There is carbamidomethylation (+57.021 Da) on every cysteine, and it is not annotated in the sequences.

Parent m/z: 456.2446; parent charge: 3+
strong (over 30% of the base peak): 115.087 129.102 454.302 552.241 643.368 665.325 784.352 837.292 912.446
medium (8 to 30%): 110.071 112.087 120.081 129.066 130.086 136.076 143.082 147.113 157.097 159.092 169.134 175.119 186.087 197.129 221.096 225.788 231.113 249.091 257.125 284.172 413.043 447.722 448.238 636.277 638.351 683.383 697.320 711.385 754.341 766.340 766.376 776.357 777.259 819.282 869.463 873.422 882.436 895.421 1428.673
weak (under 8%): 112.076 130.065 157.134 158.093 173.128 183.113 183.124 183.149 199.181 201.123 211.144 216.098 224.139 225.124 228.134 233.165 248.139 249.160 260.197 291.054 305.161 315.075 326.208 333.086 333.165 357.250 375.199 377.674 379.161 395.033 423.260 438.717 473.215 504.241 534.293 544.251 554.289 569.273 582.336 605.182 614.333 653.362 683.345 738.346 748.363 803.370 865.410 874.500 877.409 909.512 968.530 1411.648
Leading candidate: AAAGQVWTANLHK
Confidence: 90%
PTMs: none
Chemical formula: C61H95N19O17
Precursor mass error: -2.5 ppm
Bonds covered: 7 of 12
Protein match: Coiled-coil domain-containing protein 54 (Ccdc54, Q9DAL3)
Residues: 11-23
Protein's organism: Mus musculus
Precursor neutral mass: 1365.712 Da
Residues the ladder does not order: A3-Q5, A9-L11
Assigned peaks:
y1-18: 129.102
a2: 115.087
y1: 147.113
y7: 869.463
b2: 143.082
y6: 683.383
y1-17: 130.086
H immonium: 110.071
y2: 284.172
W immonium: 159.092
y5: 582.336
y8: 968.530

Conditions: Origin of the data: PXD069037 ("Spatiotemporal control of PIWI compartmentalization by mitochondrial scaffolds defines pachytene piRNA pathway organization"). The sample derives from Mus musculus. The digesting enzyme was trypsin. The instrument used was Q Exactive. Multiply charged fragments may be listed at their singly charged m/z, since the data were charge-deconvoluted.